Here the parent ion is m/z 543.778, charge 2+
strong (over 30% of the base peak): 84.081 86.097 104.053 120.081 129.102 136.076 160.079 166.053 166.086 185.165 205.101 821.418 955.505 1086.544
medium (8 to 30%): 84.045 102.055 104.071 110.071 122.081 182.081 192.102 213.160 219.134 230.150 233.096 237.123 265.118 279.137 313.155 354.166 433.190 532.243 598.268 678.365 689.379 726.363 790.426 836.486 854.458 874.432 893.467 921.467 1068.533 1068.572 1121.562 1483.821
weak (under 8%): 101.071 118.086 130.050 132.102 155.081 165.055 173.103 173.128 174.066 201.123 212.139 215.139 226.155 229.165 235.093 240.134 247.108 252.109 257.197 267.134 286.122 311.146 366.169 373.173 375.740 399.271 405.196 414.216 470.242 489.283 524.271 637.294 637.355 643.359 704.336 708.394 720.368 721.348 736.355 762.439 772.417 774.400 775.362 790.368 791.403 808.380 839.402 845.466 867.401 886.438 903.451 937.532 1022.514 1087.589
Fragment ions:
y1 166.086
y2 313.155
y5 598.268
y6 726.363
y7 854.458
y8 955.505
b2 233.096
b4 489.283
b6 643.359
b7 774.400
b8 921.467
b8-H2O 903.451
a2 205.101
a8 893.467
p 1086.544
internal PGM 286.122
internal KPGM 414.216
internal PGMF 433.190
imm. K-NH3 84.081
imm. M 104.053
imm. F 120.081
Best match: MTKKPGMFF
ID confidence: 99%
Mods: none | Formula: C51H79N11O11S2 | Bond coverage: 7 of 8 | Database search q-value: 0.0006 | Protein match: Glucose-6-phosphate 1-dehydrogenase (G6PD, P11413) | Residues: 405-413

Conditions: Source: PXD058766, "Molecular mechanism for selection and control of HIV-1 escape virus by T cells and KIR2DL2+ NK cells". Organisms in this study: Homo sapiens and Human immunodeficiency virus 1. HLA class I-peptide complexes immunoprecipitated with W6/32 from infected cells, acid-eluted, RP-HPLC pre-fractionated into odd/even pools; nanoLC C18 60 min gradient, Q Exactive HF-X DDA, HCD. Recorded for this sample: strain: CD4.221-C*12:02; material: B lymphoblastoid cells; treatment: HIV-1 NL4-3 PolV472A infection; genotype: virus Pol V472A mutant; time: 3 days post infection; extract: HLA class I peptides (W6/32 immunoprecipitation); fraction: odd fraction pool. A protease was not used on the sample before the peptides were measured.